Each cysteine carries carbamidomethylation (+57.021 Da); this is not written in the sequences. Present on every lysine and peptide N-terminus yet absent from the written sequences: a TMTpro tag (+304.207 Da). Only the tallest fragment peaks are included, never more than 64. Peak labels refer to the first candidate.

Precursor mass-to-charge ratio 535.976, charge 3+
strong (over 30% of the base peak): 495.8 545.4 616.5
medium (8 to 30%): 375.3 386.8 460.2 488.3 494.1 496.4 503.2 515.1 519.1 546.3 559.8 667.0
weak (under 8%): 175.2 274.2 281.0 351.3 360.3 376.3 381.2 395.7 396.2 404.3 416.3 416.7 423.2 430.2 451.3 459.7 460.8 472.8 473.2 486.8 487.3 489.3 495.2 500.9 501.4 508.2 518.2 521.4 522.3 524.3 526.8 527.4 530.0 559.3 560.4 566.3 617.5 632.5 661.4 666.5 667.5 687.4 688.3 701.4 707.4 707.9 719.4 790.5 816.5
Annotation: 495.8 is b7++ | 545.4 is y5 | 616.5 is b10++ or y6 | 460.2 is b6++ | 559.8 is b9++ | 667.0 is b11++ | 375.3 is y3 | 488.3 is y4 | 546.3 is y5 M+1 | 274.2 is y2 | 687.4 is y7 | 527.4 is y5-H2O | 632.5 is b3 | 816.5 is y8 | 489.3 is y4 M+1 | 790.5 is b5 | 404.3 is b1 | 688.3 is y7 M+1
First choice: VVESAEAAGLTVR
Assignment confidence: secure, 99%
Molecular formula: C63[13C]7H121N17[15N]2O23
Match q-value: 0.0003
Protein: NAD(P)-binding domain-containing protein (KY5_6352c, A0A291QHT2)
Protein positions: 35-47
Residues whose order the peaks leave open: V2-E3, S4-A5, V12-R13

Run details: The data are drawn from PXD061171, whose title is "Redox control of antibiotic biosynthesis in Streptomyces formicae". Material from Streptomyces formicae was analysed. Experimental condition: material: whole-cell biomass; medium: SFM agar; time: 5 days growth. The digest was prepared with trypsin. Data were collected with CID fragmentation on Orbitrap Eclipse. Fragment m/z values are accurate only to about 0.5.